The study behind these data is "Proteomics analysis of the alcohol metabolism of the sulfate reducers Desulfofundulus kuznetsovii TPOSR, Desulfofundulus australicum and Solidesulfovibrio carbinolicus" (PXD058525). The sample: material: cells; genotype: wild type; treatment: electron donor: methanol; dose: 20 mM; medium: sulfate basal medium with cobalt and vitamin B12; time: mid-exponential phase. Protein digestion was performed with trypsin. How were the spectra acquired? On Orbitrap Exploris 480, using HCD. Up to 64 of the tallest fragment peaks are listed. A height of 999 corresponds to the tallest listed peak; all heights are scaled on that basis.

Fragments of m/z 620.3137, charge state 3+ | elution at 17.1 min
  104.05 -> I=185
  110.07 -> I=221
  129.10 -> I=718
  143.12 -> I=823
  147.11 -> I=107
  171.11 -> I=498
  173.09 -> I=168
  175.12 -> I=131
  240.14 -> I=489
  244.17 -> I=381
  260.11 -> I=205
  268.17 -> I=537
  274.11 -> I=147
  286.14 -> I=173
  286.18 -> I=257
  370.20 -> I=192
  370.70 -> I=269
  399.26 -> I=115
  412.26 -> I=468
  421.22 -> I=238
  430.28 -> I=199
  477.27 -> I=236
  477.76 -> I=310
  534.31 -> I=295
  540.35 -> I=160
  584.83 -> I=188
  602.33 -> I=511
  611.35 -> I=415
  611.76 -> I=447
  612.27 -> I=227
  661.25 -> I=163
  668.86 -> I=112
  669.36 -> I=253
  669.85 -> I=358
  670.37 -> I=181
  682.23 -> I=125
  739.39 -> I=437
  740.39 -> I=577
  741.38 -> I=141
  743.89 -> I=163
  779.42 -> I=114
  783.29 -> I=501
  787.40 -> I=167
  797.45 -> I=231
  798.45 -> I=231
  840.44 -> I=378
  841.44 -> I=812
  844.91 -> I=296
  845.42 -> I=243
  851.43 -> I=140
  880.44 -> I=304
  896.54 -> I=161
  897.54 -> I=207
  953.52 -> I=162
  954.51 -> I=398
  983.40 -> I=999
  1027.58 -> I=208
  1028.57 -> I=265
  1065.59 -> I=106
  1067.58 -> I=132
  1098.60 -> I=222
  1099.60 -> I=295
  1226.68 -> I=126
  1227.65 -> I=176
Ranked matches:
1. VADSMQQ(+0.98)AMVQEKPAPK (confidence 0.75)
2. VADSMQ(+0.98)QAMVQEKPAPK (confidence 0.15)
Positional isomers that this scan does not fully resolve.
Fragment ions under the best match: 104.05 imm(M), 129.10 y_1-18, 143.12 a_2, 147.11 y_1, 171.11 b_2, 244.17 y_2, 274.11 int. ADS, 286.14 b_3, 412.26 y_4, 540.35 y_5, 669.36 y_12-18^2+, 669.85 y_12-17^2+, 743.89 y_13^2+, 787.40 y_14^2+, 797.45 y_7, 798.45 y_7 isotope, 844.91 y_15^2+, 880.44 y_16^2+, 896.54 y_8, 1027.58 y_9, 1098.60 y_10, 1099.60 y_10 isotope, 1227.65 y_11